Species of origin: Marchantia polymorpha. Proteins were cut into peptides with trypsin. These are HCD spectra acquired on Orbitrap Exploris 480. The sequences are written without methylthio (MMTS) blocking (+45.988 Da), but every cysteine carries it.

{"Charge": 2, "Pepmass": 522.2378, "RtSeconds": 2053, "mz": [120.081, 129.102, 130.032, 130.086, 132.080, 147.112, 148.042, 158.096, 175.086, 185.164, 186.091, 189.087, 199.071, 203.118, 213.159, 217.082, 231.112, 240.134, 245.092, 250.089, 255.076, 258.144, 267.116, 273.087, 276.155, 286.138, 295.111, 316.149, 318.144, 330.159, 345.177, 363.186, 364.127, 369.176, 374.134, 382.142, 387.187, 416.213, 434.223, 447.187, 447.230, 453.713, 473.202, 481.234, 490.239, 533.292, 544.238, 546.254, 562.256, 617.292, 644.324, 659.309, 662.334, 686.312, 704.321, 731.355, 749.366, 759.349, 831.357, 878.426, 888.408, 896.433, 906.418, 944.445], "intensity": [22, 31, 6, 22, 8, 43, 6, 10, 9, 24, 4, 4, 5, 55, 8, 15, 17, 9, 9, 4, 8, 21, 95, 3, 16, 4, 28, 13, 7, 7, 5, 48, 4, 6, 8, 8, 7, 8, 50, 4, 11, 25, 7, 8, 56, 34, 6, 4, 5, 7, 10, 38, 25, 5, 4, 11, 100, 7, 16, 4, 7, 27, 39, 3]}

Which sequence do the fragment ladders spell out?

The precursor at m/z 522.2378 with charge 2+ has a neutral mass of 1042.461 Da.

y ions, from the C-terminus, starting at water plus a proton (19.018):
y1 147.112: +128.094 = K
y2 276.155: +129.043 = E
y3 363.186: +87.031 = S
y4 434.223: +71.037 = A
y5 533.292: +99.069 = V
y6 662.334: +129.042 = E
y7 749.366: +87.032 = S
y8 896.433: +147.067 = F
Remaining mass between the last y ion and MH+: 147.04 = M(+15.99)

Start at 1.007 (a proton) and follow the b series from the N-terminus:
b2 295.111: +294.104 = a mass that would fit F + M(+15.99), or M + Y
b3 382.142: +87.031 = S

Result: M(+15.99)FSEVASEK, 1042.464 Da (calculated).

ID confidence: 99%
Labelled peaks: 120.081 = immonium F | 129.102 = y1-H2O | 130.086 = y1-NH3 | 147.112 = y1 | 189.087 = internal SE-CO | 199.071 = internal SE-H2O | 217.082 = internal SE | 231.112 = b2-CH4SO | 258.144 = y2-H2O | 267.116 = a2 | 276.155 = y2 | 295.111 = b2 | 316.149 = internal SEV | 318.144 = b3-CH4SO | 345.177 = y3-H2O | 363.186 = y3 | 382.142 = b3 | 387.187 = internal SEVA | 416.213 = y4-H2O | 434.223 = y4 | 447.187 = b4-CH4SO | 490.239 = parent-CH4SO^2 | 533.292 = y5 | 546.254 = b5-CH4SO | 617.292 = b6-CH4SO | 644.324 = y6-H2O | 662.334 = y6 | 704.321 = b7-CH4SO | 731.355 = y7-H2O | 749.366 = y7 | 878.426 = y8-H2O | 896.433 = y8